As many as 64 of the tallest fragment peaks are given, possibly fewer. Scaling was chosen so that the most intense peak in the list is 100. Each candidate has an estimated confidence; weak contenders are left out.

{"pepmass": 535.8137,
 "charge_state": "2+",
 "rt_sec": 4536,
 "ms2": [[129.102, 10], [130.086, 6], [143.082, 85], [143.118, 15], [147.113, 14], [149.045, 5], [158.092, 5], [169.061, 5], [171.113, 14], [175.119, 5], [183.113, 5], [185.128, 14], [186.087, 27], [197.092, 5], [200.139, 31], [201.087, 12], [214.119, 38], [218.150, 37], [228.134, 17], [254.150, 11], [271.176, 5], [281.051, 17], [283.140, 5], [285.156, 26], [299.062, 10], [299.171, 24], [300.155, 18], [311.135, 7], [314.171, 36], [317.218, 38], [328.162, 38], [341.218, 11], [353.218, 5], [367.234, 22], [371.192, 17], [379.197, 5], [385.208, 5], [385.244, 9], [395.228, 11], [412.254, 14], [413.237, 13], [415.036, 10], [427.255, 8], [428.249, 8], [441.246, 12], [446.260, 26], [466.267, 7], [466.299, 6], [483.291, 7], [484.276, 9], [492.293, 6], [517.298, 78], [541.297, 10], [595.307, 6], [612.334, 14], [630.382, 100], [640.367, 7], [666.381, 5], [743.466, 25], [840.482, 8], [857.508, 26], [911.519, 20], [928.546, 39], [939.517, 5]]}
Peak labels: 129.102 y1-H2O, 130.086 y1-NH3, 143.082 b1, 143.118 int. VA-CO, 147.113 y1, 158.092 int. AN-CO, 171.113 int. VA, 185.128 int. IA, 186.087 int. AN, 200.139 y2-H2O, 201.087 int. AE, 214.119 b2, 218.150 y2, 228.134 int. NI, 299.171 int. ANI, 300.155 int. AEV, 311.135 b3-NH3, 314.171 int. IAE, 317.218 y3, 328.162 b3, 341.218 int. NII, 371.192 int. AEVA, 412.254 int. ANII, 413.237 int. IAEV, 427.255 int. IIAE, 428.249 y4-H2O, 441.246 b4, 446.260 y4, 517.298 y5, 630.382 y6, 743.466 y7, 840.482 y8-NH3, 857.508 y8, 911.519 y9-NH3, 928.546 y9
Sequences that fit:
1. [+43.0058]-VANIIAEVAK [confident, 99%]
Elemental formula: C47H83N13O15; Monoisotopic mass: 1069.6132 Da; Intensity explained: 79%; Backbone bonds with an ion: 9 of 9; Neutral mass: 1069.613 Da; Order not fixed by the main ion series: none

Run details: The sample under study is from Homo sapiens. Experimental condition: clinical group: histologically normal; time: adult; material: CD4+ T cells; extract: basic reversed-phase peptide fractionation; method: basic reversed-phase fractionation, LTQ Orbitrap Elite; fraction: 17. enzyme=trypsin. Fragmentation | HCD.